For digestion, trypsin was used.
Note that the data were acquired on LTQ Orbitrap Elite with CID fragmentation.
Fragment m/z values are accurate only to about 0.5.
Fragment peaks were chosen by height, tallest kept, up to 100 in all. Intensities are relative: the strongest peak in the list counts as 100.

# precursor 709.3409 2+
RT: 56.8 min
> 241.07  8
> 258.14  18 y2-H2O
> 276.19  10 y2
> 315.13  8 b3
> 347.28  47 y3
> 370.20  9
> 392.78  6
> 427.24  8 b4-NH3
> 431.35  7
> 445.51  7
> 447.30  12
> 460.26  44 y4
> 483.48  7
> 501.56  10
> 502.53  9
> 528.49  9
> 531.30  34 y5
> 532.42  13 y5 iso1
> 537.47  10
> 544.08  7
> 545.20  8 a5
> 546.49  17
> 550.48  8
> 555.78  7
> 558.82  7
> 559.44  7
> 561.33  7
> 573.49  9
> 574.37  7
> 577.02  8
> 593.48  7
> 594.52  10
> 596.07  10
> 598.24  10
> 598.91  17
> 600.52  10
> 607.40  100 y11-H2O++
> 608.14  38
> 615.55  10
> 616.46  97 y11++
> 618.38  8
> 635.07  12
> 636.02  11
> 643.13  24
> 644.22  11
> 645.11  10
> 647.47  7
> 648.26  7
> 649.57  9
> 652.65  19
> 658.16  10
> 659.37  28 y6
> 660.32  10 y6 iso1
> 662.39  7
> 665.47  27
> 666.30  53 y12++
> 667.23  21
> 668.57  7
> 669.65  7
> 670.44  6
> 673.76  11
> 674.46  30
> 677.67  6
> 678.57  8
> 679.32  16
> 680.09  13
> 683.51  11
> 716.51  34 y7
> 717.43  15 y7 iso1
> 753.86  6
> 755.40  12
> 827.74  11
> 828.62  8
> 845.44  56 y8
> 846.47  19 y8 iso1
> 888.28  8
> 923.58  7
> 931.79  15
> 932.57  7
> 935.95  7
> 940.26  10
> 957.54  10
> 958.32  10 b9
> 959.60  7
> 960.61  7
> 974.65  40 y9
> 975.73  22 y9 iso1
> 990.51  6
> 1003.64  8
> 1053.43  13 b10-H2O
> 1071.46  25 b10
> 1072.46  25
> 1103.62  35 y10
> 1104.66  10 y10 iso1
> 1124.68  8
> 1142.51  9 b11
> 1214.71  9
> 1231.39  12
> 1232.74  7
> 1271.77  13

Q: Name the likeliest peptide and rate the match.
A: SVQEEEGQALAEK (prob. 99%)